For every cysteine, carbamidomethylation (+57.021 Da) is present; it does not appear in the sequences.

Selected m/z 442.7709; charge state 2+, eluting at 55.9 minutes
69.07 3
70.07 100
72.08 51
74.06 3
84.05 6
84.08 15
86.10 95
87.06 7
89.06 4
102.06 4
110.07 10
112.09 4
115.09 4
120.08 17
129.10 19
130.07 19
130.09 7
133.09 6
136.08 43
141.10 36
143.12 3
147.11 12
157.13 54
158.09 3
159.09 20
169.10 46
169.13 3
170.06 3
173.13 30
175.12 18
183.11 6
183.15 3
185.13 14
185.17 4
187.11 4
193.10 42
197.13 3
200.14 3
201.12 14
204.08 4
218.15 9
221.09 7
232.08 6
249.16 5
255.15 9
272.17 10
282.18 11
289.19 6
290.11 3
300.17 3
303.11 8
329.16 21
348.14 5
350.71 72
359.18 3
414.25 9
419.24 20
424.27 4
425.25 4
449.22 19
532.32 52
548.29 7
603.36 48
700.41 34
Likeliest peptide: ALPALFPR
Conf.: high
Mods: none
Molecular formula: C43H69N11O9
Calculated monoisotopic mass: 883.5280 Da
Precursor error: -0.8 ppm
Matched intensity: 58%
Residues the ladder does not order: A1-L2
Fragment ions:
70.07,imm. P
86.10,imm. L/I
112.09,imm. R-NH3
120.08,imm. F
141.10,int PA-CO
157.13,a_2
158.09,y_1-NH3
169.10,int PA
175.12,y_1
185.13,b_2
255.15,y_2-NH3
272.17,y_2
282.18,b_3
350.71,y_6 2+
419.24,y_3
532.32,y_4
603.36,y_5
700.41,y_6

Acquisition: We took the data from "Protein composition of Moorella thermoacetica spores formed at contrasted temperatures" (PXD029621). The sample under study is from Moorella thermoacetica ATCC 39073. The sample: strain: ATCC 39073; material: spores; treatment: sporulation at 55 °C; medium: meat liver agar; extract: total spore protein extract. The proteins underwent trypsin digestion. Data were collected with HCD fragmentation on Exactive Plus.